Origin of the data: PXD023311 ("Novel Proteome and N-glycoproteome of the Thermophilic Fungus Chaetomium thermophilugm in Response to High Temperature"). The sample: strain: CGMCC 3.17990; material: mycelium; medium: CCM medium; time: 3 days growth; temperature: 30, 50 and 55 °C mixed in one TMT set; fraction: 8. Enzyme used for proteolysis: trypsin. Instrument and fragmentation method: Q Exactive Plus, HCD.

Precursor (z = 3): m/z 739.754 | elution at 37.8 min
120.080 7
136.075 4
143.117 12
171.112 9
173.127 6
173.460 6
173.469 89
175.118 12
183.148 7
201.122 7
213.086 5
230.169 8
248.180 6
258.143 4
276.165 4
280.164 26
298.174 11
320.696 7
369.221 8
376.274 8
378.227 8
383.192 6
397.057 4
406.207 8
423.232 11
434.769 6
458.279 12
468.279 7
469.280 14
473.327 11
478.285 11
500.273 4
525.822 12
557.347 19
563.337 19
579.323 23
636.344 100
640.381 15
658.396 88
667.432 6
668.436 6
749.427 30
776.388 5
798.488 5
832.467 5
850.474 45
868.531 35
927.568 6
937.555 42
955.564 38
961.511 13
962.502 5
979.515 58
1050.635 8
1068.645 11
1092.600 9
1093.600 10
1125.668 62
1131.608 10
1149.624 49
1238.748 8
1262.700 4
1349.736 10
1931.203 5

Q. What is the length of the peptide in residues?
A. The peptide has 19 residues.

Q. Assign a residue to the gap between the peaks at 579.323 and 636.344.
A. Measured gap 57.021 versus residue mass 57.021: a match to glycine (G).

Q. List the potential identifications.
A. (+229.16)-LDVTPLSLGIETLGGVFTR (confidence 90%)

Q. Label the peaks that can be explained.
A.
  120.080 F immonium
  143.117 internal-LG-CO
  171.112 internal-LG
  173.127 internal-VT-CO
  175.118 y1
  201.122 internal-VT
  230.169 tag ion
  258.143 internal-SLG
  276.165 y2
  280.164 internal-VTP-H2O
  298.174 internal-VTP
  406.207 y3-NH3
  423.232 y3
  458.279 b2
  468.279 internal-PLSLG
  557.347 b3
  579.323 y5
  636.344 y6
  640.381 b4-H2O
  658.396 b4
  749.427 y7
  832.467 y8-H2O
  850.474 y8
  868.531 b6
  927.568 a7
  937.555 b7-H2O
  955.564 b7
  961.511 y9-H2O
  979.515 y9
  1050.635 b8-H2O
  1068.645 b8
  1092.600 y10
  1093.600 y10 13C
  1125.668 b9
  1131.608 y11-H2O
  1149.624 y11
  1238.748 b10
  1262.700 y12
  1349.736 y13

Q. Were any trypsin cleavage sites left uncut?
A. None.

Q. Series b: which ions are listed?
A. b2, b3, b4, b6, b7, b8, b9 and b10.